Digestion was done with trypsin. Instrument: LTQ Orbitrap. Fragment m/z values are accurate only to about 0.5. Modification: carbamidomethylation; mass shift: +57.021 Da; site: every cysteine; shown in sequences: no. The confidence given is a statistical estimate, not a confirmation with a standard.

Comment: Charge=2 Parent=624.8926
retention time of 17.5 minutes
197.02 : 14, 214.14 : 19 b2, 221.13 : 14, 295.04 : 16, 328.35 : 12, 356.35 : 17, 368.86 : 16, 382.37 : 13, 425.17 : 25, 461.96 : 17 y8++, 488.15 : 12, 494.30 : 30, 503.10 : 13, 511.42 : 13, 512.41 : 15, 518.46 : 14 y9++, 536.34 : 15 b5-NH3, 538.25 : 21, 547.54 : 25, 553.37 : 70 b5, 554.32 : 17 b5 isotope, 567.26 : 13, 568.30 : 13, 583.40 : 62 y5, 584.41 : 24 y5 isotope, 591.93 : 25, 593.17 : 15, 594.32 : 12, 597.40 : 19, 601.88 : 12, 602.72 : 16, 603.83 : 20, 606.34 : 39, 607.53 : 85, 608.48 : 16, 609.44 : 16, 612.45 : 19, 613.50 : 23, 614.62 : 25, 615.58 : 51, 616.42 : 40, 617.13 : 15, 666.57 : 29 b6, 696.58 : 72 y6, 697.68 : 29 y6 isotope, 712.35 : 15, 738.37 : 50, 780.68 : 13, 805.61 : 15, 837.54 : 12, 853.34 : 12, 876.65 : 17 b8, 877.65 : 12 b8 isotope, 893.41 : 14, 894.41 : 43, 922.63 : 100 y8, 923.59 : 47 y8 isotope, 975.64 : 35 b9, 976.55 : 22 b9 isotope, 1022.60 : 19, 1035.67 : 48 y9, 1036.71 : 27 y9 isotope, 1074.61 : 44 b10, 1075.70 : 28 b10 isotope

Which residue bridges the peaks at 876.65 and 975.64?
The step is 98.99; valine (V) has residue mass 99.07 and matches it.

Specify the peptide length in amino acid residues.
It has 11 residues.

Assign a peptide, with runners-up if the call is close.
GRLPEIPLVVR
How sure: 99%

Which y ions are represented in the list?
y5, y6, y8 and y9.